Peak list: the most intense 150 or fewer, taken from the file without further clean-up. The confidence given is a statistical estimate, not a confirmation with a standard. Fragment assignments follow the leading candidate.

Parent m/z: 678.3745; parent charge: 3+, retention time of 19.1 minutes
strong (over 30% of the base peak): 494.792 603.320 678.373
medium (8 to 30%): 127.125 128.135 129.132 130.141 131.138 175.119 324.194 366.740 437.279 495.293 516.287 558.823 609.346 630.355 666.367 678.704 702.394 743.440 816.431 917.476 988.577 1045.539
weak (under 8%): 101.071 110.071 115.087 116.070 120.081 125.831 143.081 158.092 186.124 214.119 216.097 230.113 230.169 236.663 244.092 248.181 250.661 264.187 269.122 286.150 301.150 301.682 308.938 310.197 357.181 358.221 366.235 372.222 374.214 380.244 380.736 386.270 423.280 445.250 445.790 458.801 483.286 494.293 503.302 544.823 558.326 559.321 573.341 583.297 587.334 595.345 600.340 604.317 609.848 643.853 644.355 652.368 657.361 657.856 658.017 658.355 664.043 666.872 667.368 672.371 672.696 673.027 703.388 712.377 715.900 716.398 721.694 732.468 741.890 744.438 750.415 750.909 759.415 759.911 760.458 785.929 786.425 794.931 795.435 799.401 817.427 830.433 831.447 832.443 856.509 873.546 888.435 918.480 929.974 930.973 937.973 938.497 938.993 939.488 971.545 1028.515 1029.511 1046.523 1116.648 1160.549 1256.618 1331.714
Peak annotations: 175.119 y1 | 374.214 y3 | 445.250 y4 | 516.287 y5 | 603.320 y6 | 702.394 y7 | 816.431 y8 | 917.476 y9 | 1045.539 y10 | 1160.549 y11 | 386.270 b1 | 250.661 b2^2+ | 324.194 b3^2+ | 760.458 b4 | 380.736 b4^2+ | 873.546 b5 | 437.279 b5^2+ | 988.577 b6 | 494.792 b6^2+ | 1116.648 b7 | 558.823 b7^2+ | 609.346 b8^2+ | 1331.714 b9 | 666.367 b9^2+ | 715.900 b10^2+ | 759.415 b11^2+ | 794.931 b12^2+ | 158.092 y1-17 | 286.150 y2-17 | 799.401 y8-17 | 1028.515 y10-17 | 1256.618 y12-17 | 483.286 b2-17 | 630.355 b3-17 | 743.440 b4-17 | 372.222 b4-17^2+ | 971.545 b6-17 | 600.340 b8-18^2+ | 657.361 b9-18^2+ | 750.415 b11-18^2+ | 750.909 b11-17^2+ | 785.929 b12-18^2+ | 786.425 b12-17^2+ | 732.468 a4 | 672.371 p-18^3+ | 672.696 p-17^3+ | 678.373 p^3+ | 115.087 internal AA-28 | 143.081 internal AA | 186.124 internal NV-28 | 214.119 internal NV | 216.097 internal TN | 230.113 internal QT | 244.092 internal DQ | 301.150 internal NVS | 101.071 Q immonium | 120.081 F immonium | 230.169 tag ion | 127.125 tag reporter | 128.135 tag reporter | 129.132 tag reporter | 130.141 tag reporter | 131.138 tag reporter | 495.293 b6^2+ isotope | 559.321 b7^2+ isotope | 609.848 b8^2+ isotope | 657.856 b9-18^2+ isotope | 658.355 b9-18^2+ 2nd isotope | 666.872 b9^2+ isotope | 667.368 b9^2+ 2nd isotope | 673.027 p-17^3+ isotope | 678.704 p^3+ isotope | 716.398 b10^2+ isotope | 744.438 b4-17 isotope | 759.911 b11^2+ isotope | 795.435 b12^2+ isotope | 817.427 y8 isotope | 918.480 y9 isotope | 1029.511 y10-17 isotope
Possible sequences:
  [+229.1629]-RNFILDQTNVSAAAQR (99%)
Formula: C84[13C]4H146N27[15N]O27
Precursor mass error: -0.0 ppm
Intensity explained: 80%
From protein: Heterogeneous nuclear ribonucleoprotein U (HNRNPU, A0A8V0XYP5)
Location: 591-606
Precursor neutral mass: 2032.102 Da

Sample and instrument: Sample species: Gallus gallus. Experimental condition: strain: specific-pathogen-free chicken; material: bursa of Fabricius; fraction: 5. The peptides come from proteins digested with trypsin. The measurements used Q Exactive Plus as the mass spectrometer and HCD for fragmentation.